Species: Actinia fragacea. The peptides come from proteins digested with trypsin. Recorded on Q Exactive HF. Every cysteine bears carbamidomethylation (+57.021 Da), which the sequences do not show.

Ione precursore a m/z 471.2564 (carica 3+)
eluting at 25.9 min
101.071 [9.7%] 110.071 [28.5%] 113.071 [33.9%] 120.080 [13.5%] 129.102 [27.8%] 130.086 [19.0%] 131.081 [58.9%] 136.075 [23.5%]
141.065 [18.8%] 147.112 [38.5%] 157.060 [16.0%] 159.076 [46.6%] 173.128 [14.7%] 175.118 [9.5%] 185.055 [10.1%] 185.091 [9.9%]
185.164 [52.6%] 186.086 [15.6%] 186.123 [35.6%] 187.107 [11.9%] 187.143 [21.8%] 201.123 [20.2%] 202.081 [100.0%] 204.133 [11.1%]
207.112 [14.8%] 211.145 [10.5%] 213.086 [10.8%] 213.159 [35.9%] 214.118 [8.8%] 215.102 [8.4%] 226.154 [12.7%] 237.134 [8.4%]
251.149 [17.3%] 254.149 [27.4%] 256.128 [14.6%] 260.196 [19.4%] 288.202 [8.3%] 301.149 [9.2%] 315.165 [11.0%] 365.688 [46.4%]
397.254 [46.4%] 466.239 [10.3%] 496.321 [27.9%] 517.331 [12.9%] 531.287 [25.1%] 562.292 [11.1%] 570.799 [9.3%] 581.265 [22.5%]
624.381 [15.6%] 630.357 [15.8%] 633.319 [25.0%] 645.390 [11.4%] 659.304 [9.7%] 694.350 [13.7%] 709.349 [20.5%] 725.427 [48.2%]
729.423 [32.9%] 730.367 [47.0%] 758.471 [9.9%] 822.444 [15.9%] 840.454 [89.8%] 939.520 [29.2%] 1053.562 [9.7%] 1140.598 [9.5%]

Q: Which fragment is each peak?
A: y1 +K 147.112, y2 +I 260.196, y3 +H 397.254, y4 +V 496.321, y5 +Q 624.381, y6 +T 725.427, y7 +D 840.454, y8 +V 939.520, y9 +N 1053.562, y10 +S 1140.598, y10++ 570.799, b2 +GT 159.076, b12++ 633.319, y1-H2O 129.102, y1-NH3 130.086, y7-H2O 822.444, y10-NH3++ 562.292, b2-H2O 141.065, b3-H2O 254.149, a2 131.081, int(IS-CO) 173.128, int(NV-CO) 186.123, int(VD-CO) 187.107, int(IS) 201.123, int(SN) 202.081, int(NV) 214.118, int(VD) 215.102, int(VH) 237.134, int(HI) 251.149, int(SNV) 301.149, int(ISN) 315.165, int(TQVH) 466.239, Imm-Q 101.071, Imm-H 110.071

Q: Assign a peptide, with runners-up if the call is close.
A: GTISNVDTQVHIK (99%)

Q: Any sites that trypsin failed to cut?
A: No missed cleavages.

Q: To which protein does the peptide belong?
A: Uncharacterized protein LOC116303199 (LOC116303199, A0A6P8IQL5, Actinia tenebrosa), residues 68 to 80; the same sequence is also encoded elsewhere (other genes: 2).

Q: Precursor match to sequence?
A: The m/z calculates to 471.2562, so the error is +0.5 ppm.